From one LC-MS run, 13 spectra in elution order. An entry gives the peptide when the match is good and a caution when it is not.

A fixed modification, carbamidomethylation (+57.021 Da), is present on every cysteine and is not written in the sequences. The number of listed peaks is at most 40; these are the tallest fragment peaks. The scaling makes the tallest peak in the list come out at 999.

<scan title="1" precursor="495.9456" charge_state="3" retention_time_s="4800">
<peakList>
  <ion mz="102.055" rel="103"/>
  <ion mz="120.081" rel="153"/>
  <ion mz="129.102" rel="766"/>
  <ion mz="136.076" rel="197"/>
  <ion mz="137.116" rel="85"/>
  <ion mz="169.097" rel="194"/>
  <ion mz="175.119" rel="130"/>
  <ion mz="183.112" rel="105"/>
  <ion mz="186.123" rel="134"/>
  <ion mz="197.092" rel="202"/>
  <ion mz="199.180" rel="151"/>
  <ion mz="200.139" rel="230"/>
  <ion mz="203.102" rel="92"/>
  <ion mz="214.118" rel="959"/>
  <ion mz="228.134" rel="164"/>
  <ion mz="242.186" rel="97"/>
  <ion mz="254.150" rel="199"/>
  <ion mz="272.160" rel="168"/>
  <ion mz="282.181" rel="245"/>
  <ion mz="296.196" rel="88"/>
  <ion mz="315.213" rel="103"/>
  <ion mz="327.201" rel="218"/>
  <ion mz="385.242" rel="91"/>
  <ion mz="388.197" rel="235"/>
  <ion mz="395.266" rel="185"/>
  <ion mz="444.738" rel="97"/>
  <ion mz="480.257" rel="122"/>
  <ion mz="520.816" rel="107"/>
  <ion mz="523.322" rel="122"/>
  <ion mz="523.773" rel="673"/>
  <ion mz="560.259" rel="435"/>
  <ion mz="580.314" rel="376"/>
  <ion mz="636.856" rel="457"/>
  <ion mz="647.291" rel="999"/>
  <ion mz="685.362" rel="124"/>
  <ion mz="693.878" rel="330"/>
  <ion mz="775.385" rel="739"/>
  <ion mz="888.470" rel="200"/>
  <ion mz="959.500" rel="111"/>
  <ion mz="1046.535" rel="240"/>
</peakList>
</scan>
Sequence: VNLLSAIKSPCQR (99%)
Labelled peaks: 175.119 -> y1, 186.123 -> a2, 197.092 -> b2-NH3, 200.139 -> internal NL-CO, 214.118 -> b2, 228.134 -> internal NL, 242.186 -> internal IK, 254.150 -> internal LSA-H2O, 272.160 -> internal LSA, 327.201 -> b3, 385.242 -> internal LLSA, 388.197 -> y6^2, 444.738 -> y7^2, 480.257 -> y8^2, 523.773 -> y9^2, 560.259 -> y4, 580.314 -> y10^2, 636.856 -> y11^2, 647.291 -> y5, 685.362 -> y12-NH3^2, 693.878 -> y12^2, 775.385 -> y6, 888.470 -> y7, 959.500 -> y8, 1046.535 -> y9

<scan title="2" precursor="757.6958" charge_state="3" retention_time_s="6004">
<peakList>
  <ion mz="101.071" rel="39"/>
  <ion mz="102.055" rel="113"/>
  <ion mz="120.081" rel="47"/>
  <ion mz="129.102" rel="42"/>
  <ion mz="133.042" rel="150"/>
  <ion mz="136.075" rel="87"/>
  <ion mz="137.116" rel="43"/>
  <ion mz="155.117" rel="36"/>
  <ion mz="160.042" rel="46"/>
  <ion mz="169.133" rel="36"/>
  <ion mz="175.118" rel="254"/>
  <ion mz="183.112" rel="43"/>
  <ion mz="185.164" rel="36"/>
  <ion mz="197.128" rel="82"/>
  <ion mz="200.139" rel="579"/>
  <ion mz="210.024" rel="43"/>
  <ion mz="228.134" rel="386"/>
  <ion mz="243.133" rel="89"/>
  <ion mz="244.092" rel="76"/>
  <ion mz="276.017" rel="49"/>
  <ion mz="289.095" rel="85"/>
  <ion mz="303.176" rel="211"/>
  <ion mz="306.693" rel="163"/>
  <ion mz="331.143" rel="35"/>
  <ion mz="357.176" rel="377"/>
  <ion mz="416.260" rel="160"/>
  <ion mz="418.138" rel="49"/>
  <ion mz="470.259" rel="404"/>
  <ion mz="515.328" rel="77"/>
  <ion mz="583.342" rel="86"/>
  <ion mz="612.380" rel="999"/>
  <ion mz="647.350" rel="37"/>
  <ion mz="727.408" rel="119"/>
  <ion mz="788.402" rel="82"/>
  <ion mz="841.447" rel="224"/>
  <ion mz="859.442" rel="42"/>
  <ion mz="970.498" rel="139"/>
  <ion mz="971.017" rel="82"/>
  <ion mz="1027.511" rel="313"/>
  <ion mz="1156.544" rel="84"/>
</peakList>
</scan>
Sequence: NIELICQENEGENDPVLQR at M+1 (90%)
Labelled peaks: 101.071 -> Q immonium, 102.055 -> E immonium, 133.042 -> C(cam) immonium, 169.133 -> internal PV-CO, 175.118 -> y1, 197.128 -> internal PV, 200.139 -> a2, 228.134 -> b2, 243.133 -> internal IE, 244.092 -> internal EN, 289.095 -> internal CQ, 303.176 -> y2, 306.693 -> y5^2, 357.176 -> b3, 416.260 -> y3, 418.138 -> internal CQE, 470.259 -> b4, 515.328 -> y4, 583.342 -> b5, 612.380 -> y5, 727.408 -> y6, 841.447 -> y7, 970.498 -> y8, 1027.511 -> y9, 1156.544 -> y10

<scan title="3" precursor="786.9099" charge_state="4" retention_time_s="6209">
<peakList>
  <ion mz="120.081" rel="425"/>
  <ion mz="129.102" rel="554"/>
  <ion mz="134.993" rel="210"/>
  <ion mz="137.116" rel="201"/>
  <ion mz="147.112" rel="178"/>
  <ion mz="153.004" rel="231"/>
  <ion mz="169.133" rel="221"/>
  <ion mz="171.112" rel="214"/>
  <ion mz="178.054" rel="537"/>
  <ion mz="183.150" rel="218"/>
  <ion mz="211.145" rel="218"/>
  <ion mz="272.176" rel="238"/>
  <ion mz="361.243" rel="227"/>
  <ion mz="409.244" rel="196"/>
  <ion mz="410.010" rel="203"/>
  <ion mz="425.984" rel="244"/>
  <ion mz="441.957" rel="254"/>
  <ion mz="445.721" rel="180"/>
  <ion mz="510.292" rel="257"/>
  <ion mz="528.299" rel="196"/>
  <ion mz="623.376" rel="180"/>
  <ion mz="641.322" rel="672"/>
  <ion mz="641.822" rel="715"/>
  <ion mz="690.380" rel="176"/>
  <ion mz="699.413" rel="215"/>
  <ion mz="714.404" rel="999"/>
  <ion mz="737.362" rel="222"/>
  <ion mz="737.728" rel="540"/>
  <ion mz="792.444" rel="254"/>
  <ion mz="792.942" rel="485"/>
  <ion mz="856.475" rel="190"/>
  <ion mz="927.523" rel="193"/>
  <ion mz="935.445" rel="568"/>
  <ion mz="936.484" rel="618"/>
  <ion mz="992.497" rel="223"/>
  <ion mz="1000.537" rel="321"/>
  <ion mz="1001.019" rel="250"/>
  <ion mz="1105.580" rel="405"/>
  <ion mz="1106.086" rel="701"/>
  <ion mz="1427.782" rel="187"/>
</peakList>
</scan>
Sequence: KSEYTQPTPIQCQGVPVALSGRDMIGIAK (90%)
Labelled peaks: 129.102 -> y1-H2O, 147.112 -> y1, 409.244 -> internal PTPI, 714.404 -> y14^2, 792.444 -> y16^2, 856.475 -> y17^2, 935.445 -> b8, 936.484 -> y18^2, 1000.537 -> y19^2, 1105.580 -> y21^2, 1106.086 -> y21^2 M+1, 1427.782 -> y14

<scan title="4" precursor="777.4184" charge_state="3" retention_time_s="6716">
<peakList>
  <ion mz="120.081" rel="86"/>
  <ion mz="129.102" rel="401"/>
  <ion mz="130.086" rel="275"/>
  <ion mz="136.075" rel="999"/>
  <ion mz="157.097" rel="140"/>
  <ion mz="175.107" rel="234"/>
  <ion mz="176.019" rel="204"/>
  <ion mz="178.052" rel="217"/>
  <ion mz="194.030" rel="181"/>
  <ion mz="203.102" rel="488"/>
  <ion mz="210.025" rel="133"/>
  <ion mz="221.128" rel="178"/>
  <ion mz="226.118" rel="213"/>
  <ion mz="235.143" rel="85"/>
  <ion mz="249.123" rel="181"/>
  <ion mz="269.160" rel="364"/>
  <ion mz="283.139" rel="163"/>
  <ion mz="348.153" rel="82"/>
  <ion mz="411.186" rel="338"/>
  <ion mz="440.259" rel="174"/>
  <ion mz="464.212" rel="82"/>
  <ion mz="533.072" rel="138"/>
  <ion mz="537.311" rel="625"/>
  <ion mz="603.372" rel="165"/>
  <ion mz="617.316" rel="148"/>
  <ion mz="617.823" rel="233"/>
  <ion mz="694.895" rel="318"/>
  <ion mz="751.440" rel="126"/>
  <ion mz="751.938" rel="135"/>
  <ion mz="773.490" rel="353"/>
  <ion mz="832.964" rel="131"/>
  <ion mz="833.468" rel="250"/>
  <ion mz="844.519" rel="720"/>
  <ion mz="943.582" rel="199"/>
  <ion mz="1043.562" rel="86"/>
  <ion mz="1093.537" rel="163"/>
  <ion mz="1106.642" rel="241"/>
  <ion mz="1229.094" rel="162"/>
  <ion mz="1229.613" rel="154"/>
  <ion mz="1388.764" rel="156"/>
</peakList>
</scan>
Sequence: [+43.0058]-TTYEKYLGPQYVAGITNLKK (70%); TTYEK[+43.0058]YLGPQYVAGITNLKK (20%)
The site of the modification is ambiguous.
Labelled peaks (top candidate): 129.102 -> y1-H2O, 130.086 -> y1-NH3, 136.075 -> Y immonium, 283.139 -> internal GPQ, 603.372 -> y5, 694.895 -> y13^2, 751.440 -> y14^2, 751.938 -> y14^2 M+1, 773.490 -> y7, 832.964 -> y15^2, 833.468 -> y15^2 M+1, 844.519 -> y8, 943.582 -> y9, 1106.642 -> y10, 1388.764 -> y13

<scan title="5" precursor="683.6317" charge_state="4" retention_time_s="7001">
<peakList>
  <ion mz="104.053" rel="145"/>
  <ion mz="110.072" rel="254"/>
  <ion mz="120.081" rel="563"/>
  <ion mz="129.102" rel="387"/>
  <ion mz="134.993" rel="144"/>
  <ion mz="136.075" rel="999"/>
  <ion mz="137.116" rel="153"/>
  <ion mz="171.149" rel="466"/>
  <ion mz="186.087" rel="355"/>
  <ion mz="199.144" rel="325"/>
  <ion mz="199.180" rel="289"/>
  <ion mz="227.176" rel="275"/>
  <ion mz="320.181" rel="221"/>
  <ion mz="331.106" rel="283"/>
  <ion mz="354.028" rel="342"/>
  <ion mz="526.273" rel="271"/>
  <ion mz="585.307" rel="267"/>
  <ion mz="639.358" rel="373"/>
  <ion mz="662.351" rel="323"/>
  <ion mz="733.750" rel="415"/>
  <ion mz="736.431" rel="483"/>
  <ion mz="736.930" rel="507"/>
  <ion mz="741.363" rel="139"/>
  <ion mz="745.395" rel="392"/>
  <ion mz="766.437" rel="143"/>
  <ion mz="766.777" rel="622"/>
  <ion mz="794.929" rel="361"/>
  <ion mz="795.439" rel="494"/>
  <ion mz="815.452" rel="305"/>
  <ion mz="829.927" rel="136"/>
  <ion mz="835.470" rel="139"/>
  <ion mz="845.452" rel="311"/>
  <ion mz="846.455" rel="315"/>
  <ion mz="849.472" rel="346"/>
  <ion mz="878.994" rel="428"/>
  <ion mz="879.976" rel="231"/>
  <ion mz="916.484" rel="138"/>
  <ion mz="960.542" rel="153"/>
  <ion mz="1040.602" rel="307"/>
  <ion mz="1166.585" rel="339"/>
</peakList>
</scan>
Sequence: ANTFVAELKGLDPARVNVPVIGGHAGK at M+1 (90%)
Labelled peaks: 110.072 -> H immonium, 120.081 -> F immonium, 129.102 -> y1-H2O, 186.087 -> b2, 320.181 -> y7^2, 526.273 -> y6, 639.358 -> y7, 736.431 -> y15^2, 736.930 -> y15^2 M+1, 766.437 -> y23^3, 766.777 -> y23^3 M+1, 815.452 -> y24^3, 835.470 -> y9, 878.994 -> y18^2

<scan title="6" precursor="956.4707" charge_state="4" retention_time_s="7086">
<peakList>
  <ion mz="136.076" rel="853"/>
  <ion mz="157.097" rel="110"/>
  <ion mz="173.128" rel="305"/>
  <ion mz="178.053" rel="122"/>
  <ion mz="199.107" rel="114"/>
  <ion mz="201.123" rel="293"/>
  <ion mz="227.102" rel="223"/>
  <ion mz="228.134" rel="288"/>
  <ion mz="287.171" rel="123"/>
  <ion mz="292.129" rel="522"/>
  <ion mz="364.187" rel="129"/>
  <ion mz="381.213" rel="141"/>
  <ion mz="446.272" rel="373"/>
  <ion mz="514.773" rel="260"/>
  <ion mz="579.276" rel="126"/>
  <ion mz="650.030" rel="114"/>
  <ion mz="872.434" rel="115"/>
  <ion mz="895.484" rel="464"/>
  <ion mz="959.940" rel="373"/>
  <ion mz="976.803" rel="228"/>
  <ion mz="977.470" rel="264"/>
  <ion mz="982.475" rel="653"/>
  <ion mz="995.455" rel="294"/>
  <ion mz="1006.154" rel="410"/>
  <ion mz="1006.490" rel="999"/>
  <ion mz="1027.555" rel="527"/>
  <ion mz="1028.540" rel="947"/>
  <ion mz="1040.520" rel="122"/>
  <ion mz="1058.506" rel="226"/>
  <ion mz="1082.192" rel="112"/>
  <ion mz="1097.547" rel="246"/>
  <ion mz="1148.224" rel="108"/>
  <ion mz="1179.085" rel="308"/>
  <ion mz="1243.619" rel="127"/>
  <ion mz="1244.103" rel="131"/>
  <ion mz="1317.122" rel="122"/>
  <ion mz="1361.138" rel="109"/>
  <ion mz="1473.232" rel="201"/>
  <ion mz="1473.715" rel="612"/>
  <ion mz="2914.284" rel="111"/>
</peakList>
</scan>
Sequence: SLYQSAGVAPESFEYIEAHGTGTKVGDPQELN[+0.9840]GITR (85%)
Labelled peaks: 136.076 -> Y immonium, 157.097 -> internal GV, 173.128 -> a2, 199.107 -> internal PE-CO, 201.123 -> b2, 227.102 -> internal PE, 228.134 -> internal AGV, 287.171 -> internal GTK, 292.129 -> internal YQ, 364.187 -> b3, 446.272 -> y4, 514.773 -> y9^2, 579.276 -> b5, 872.434 -> y17^2, 1006.490 -> y28^3, 1028.540 -> y9, 1058.506 -> y30^3, 1082.192 -> y31^3, 1097.547 -> y21^2, 1179.085 -> y22^2, 1243.619 -> y23^2, 1317.122 -> y24^2, 1473.715 -> y27^2

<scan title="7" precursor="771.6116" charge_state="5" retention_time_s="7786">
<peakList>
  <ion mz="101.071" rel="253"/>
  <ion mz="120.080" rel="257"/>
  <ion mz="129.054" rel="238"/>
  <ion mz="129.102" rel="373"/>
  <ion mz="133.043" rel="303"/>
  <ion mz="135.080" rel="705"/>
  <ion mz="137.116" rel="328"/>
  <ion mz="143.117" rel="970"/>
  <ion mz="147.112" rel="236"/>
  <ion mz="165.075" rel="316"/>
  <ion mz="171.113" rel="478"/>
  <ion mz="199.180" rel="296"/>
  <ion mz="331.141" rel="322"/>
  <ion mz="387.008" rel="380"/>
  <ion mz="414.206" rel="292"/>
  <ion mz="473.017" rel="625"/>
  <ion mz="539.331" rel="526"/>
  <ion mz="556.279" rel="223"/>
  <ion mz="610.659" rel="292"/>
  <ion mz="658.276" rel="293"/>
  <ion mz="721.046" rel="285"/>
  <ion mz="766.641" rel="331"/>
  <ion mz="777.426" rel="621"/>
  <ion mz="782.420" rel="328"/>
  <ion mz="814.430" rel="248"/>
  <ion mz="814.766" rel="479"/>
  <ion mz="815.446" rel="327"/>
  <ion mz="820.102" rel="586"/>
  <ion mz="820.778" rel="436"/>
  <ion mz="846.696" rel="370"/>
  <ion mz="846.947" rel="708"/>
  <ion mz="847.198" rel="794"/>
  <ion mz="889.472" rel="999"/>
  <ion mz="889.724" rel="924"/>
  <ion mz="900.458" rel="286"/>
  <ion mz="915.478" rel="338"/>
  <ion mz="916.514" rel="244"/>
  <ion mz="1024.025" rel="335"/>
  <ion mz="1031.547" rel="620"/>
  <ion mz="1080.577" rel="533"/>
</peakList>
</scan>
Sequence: ATKAVCVLKGDGPVQGIINFEQKESNGPVKVWGSIK (60%)
Labelled peaks: 101.071 -> Q immonium, 120.080 -> F immonium, 129.102 -> y1-H2O, 133.043 -> C(cam) immonium, 147.112 -> y1, 777.426 -> y21^3, 782.420 -> b16-H2O^2, 820.102 -> y22^3, 1024.025 -> y18^2, 1080.577 -> y19^2

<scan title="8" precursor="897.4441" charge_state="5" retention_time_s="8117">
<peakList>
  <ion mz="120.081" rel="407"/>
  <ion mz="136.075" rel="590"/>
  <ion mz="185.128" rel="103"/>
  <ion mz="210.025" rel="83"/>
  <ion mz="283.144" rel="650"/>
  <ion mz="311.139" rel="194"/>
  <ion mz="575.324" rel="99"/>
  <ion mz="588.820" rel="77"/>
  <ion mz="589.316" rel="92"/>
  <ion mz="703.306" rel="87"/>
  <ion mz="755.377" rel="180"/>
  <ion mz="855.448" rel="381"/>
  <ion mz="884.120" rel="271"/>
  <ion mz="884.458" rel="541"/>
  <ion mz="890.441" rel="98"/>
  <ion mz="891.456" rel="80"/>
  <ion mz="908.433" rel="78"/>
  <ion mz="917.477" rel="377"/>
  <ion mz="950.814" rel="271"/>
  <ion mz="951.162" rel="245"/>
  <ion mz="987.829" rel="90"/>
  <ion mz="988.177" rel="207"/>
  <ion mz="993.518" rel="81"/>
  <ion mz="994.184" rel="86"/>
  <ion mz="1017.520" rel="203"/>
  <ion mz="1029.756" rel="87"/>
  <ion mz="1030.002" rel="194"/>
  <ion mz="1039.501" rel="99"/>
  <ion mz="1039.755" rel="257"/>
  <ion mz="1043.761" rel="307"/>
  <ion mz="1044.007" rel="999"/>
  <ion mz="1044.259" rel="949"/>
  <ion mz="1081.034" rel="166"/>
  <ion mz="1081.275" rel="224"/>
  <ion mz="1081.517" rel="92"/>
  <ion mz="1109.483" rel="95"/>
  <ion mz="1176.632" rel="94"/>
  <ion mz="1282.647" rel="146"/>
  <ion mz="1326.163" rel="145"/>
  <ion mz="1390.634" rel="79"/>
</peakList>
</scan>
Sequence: YFGGTEDRLSCFAQTVSPAEKWSVHIAMHPQVNIYSVTR at M+1 (60%)
Labelled peaks: 120.081 -> F immonium, 136.075 -> Y immonium, 283.144 -> a2, 311.139 -> b2, 588.820 -> y10^2, 589.316 -> y15^3, 884.120 -> y23^3, 884.458 -> y23^3 M+1, 950.814 -> y25^3, 993.518 -> y26^3, 1039.501 -> b9, 1109.483 -> b10-NH3, 1176.632 -> y10

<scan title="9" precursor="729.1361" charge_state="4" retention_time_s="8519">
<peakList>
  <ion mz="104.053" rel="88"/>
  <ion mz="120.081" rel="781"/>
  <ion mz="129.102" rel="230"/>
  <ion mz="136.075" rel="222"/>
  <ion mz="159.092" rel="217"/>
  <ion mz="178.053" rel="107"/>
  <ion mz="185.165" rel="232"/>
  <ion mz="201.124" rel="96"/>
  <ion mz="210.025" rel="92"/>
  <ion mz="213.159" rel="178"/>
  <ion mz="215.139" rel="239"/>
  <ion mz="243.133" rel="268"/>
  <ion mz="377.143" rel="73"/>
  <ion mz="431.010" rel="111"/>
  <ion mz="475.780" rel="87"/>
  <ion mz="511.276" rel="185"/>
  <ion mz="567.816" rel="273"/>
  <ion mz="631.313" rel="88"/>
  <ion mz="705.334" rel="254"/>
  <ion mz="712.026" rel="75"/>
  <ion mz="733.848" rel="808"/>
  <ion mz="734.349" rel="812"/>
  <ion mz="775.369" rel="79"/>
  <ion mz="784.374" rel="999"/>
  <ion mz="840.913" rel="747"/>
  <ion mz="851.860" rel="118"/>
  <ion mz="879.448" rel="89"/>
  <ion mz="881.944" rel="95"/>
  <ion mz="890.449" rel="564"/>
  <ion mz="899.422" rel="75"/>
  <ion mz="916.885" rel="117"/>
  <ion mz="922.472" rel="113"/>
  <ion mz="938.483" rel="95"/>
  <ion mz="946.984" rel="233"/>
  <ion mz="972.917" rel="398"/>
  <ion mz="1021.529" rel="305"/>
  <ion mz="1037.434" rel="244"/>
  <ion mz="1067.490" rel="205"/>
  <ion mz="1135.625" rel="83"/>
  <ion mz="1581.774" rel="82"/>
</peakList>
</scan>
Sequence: [+43.0058]-GFFKKGDVVIVLTGWRPGSGFTNTMR (90%)
Labelled peaks: 104.053 -> M immonium, 120.081 -> F immonium, 159.092 -> W immonium, 185.165 -> internal VI-CO, 213.159 -> internal VI, 215.139 -> internal LT, 511.276 -> b9^2, 567.816 -> b10^2, 705.334 -> y12^2, 733.848 -> y13^2, 734.349 -> y13^2 M+1, 775.369 -> y14-H2O^2, 784.374 -> y14^2, 840.913 -> y15^2, 881.944 -> y16-NH3^2, 890.449 -> y16^2, 922.472 -> b8, 938.483 -> y17-NH3^2, 946.984 -> y17^2, 1021.529 -> b9, 1067.490 -> y10

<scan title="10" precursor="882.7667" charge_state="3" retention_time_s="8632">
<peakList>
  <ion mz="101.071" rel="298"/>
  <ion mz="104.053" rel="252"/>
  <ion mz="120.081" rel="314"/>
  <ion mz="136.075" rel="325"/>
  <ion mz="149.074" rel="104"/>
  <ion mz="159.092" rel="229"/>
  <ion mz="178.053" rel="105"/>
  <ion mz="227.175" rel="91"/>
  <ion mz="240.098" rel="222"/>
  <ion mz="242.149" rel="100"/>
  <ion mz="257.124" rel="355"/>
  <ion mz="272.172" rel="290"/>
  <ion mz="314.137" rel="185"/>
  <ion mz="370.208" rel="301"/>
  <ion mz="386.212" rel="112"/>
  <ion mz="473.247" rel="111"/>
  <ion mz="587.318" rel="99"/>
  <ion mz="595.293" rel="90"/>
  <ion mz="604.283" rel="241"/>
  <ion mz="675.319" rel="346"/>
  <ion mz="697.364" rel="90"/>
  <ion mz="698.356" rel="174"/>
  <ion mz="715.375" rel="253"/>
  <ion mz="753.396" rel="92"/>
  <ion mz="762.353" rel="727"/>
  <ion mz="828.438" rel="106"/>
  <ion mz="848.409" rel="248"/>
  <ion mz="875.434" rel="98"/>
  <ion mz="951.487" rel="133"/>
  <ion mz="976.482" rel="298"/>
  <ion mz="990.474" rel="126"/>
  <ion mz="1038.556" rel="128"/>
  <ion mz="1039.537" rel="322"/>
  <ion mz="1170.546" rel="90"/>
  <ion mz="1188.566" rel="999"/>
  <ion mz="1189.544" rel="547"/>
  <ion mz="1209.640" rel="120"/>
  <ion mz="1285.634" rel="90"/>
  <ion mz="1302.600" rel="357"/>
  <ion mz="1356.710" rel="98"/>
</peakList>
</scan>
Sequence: QQLPTFLQQMQNPDTLSAMSNPR at M+1 (90%)
Labelled peaks: 101.071 -> a1, 104.053 -> M immonium, 120.081 -> F immonium, 240.098 -> b2-NH3, 242.149 -> internal QL, 257.124 -> b2, 272.172 -> y2, 370.208 -> b3, 386.212 -> y3, 473.247 -> y4, 587.318 -> internal PTFLQ, 604.283 -> y5, 675.319 -> y6, 697.364 -> b6-H2O, 698.356 -> b6-NH3, 715.375 -> b6, 762.353 -> y7, 875.434 -> y8, 976.482 -> y9, 1170.546 -> y11-H2O, 1188.566 -> y11, 1302.600 -> y12

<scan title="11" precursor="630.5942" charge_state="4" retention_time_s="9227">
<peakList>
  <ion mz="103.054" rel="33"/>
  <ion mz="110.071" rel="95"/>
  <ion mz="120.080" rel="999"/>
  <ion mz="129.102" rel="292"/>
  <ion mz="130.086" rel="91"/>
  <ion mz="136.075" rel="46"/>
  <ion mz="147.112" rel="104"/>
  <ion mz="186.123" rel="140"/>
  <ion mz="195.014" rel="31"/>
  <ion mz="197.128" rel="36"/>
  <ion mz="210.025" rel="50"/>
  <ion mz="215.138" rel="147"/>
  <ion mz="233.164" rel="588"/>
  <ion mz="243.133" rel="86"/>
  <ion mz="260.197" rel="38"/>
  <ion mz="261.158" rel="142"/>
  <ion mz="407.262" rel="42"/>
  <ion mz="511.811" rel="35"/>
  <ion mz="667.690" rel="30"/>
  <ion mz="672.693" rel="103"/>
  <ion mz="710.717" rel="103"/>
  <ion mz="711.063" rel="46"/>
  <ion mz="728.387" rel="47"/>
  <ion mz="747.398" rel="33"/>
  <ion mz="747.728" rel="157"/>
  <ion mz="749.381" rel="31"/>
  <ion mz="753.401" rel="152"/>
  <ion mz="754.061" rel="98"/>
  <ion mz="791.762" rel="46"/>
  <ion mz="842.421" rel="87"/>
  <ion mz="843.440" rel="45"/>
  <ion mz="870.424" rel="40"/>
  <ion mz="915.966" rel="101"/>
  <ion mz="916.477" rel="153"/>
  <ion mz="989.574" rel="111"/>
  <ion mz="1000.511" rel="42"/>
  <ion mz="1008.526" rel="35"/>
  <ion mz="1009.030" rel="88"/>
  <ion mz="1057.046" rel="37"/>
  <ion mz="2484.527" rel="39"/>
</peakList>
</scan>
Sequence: FLEIGKFDLSQNHPLGMAIFLK at M+1 (90%)
Labelled peaks: 110.071 -> H immonium, 120.080 -> F immonium, 129.102 -> y1-H2O, 130.086 -> y1-NH3, 147.112 -> y1, 186.123 -> internal GK, 215.138 -> internal LE-CO, 233.164 -> a2, 243.133 -> internal LE, 260.197 -> y2, 261.158 -> b2, 407.262 -> y3, 672.693 -> y18^3, 728.387 -> y13^2, 753.401 -> y20^3, 915.966 -> y16^2, 989.574 -> y9, 1008.526 -> y18^2, 1009.030 -> y18^2 M+1

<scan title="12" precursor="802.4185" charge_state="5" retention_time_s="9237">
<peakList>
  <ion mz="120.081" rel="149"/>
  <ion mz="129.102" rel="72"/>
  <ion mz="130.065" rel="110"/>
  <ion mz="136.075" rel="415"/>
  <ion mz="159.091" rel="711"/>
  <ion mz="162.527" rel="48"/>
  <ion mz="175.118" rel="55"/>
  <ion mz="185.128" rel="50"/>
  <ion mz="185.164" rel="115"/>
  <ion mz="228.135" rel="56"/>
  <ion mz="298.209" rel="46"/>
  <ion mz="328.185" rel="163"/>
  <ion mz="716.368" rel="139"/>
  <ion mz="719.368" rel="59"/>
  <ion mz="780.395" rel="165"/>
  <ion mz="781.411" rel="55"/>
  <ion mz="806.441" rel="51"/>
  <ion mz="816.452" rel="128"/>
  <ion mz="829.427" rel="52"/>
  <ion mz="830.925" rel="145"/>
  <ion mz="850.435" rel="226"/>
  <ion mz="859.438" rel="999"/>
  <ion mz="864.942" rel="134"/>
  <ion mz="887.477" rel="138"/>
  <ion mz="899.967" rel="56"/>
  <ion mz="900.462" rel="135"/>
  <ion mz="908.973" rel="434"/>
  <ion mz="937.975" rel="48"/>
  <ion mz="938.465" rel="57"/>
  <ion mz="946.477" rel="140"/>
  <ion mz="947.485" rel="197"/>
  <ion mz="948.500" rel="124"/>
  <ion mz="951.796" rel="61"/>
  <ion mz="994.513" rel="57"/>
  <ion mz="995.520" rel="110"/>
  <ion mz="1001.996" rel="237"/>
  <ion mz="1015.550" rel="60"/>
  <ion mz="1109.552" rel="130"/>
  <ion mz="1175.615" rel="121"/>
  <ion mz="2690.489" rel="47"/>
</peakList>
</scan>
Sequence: AGALNSNDAFVLKTPSAAYLWVGTGASEAEKTGAQELLR at M+1 (90%)
Labelled peaks: 120.081 -> F immonium, 136.075 -> Y immonium, 159.091 -> W immonium, 175.118 -> y1, 185.128 -> internal AL, 228.135 -> internal LN, 716.368 -> y13^2, 780.395 -> y15^2, 829.427 -> b17^2, 830.925 -> y16^2, 850.435 -> y17-H2O^2, 859.438 -> y17^2, 864.942 -> b18^2, 887.477 -> y8, 899.967 -> y18-H2O^2, 900.462 -> y18-NH3^2, 908.973 -> y18^2, 937.975 -> b19-NH3^2, 946.477 -> b19^2, 994.513 -> b20-NH3^2, 1001.996 -> y19^2, 1175.615 -> y22^2

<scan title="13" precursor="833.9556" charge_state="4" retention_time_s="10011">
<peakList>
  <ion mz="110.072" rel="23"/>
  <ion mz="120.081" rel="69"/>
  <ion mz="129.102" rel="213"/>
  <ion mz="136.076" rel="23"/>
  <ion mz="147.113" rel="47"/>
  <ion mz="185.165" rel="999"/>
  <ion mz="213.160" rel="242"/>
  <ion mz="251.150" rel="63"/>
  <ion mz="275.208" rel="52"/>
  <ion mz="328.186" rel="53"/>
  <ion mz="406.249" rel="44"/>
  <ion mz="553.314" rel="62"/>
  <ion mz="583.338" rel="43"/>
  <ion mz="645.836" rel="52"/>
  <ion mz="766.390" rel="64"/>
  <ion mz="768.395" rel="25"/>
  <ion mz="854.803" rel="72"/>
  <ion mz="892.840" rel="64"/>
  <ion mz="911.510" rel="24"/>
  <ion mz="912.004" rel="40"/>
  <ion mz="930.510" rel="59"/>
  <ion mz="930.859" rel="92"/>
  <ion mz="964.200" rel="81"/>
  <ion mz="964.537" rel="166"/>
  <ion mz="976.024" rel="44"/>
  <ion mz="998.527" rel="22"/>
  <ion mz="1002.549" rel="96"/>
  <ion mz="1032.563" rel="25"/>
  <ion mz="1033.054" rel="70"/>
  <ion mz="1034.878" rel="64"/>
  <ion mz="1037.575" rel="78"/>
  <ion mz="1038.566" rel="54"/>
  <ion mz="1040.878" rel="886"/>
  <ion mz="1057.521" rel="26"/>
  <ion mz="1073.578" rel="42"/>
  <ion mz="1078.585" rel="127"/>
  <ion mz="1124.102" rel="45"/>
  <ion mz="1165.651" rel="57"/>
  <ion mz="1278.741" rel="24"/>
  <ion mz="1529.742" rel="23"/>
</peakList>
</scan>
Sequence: VIDDTNITRLQLETEIEALKEELLFMKK (99%)
Labelled peaks: 120.081 -> F immonium, 129.102 -> y1-H2O, 147.113 -> y1, 185.165 -> a2, 213.160 -> b2, 275.208 -> y2, 328.186 -> b3, 406.249 -> y3, 553.314 -> y4, 583.338 -> y9^2, 854.803 -> y21^3, 911.510 -> y15^2, 912.004 -> y15^2 M+1, 930.510 -> y23^3, 964.200 -> y24^3, 964.537 -> y24^3 M+1, 976.024 -> y16^2, 1002.549 -> y25^3, 1032.563 -> y17^2, 1037.575 -> y8, 1040.878 -> y26^3, 1078.585 -> y27^3, 1165.651 -> y9, 1278.741 -> y10

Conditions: Species: Homo sapiens. A method paper presenting a Bayesian model for differential expression in labelling-based quantitative proteomics, which analyses peptide-level ratios. These runs belong to a benchmark in which the UPS1 standard protein mixture was spiked in at different amounts, so the differential expression states are known. UPS1 standard protein mixture spiked at 100, 300 or 600 fmol; shotgun LC-MS/MS on a Q Exactive. Conditions of this sample: material: UPS1 protein standard spike-in; dose: 100 fmol UPS1; method: Q Exactive shotgun LC-MS/MS. The peptides come from proteins digested with trypsin. The experiment used HCD for fragmentation.